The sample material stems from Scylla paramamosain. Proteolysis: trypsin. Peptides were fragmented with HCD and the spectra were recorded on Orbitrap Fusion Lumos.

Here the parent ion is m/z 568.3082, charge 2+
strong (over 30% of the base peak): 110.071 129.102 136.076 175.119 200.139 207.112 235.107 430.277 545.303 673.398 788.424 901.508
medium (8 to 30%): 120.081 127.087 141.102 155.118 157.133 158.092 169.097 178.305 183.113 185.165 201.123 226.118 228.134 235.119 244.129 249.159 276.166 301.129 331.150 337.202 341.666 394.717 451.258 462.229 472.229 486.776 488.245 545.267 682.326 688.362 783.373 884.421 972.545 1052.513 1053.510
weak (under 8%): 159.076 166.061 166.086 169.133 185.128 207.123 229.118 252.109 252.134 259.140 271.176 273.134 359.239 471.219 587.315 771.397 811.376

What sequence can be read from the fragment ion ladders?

Precursor m/z 568.3082 at 2+ works out to 1134.602 Da neutral mass.

We read the y series from the C-terminus, starting from water plus a proton (19.018):
y1 175.119: +156.101 = R
y3 359.239: +184.120 = a gap (could be A + L/I, in either order)
y4 430.277: +71.038 = A
y5 545.303: +115.026 = D
y6 673.398: +128.095 = K
y7 788.424: +115.026 = D
y8 901.508: +113.084 = L/I
y9 972.545: +71.037 = A
Between the last y ion and the whole peptide (MH+): 163.06 = Y

Sequence with mass gaps: YALDKDA(184.120 Da)R. Leu and Ile weigh the same, so both are written L.

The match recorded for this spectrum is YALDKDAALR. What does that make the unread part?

184.120 Da is AL, whose residues add up to 184.121.
Whole peptide: calculated 1134.603 Da, measured 1134.602.

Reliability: 0.99
Identified fragments:
136.08 → Y immonium
157.13 → int AL-CO
158.09 → y_1-NH3
175.12 → y_1
185.13 → int AL
201.12 → int LD-CO
207.11 → a_2
229.12 → int LD
235.11 → b_2
244.13 → int DK
271.18 → y_2-NH3
337.20 → y_6^2+
359.24 → y_3
394.72 → y_7^2+
430.28 → y_4
451.26 → y_8^2+
486.78 → y_9^2+
545.30 → y_5
673.40 → y_6
771.40 → y_7-NH3
788.42 → y_7
901.51 → y_8
972.55 → y_9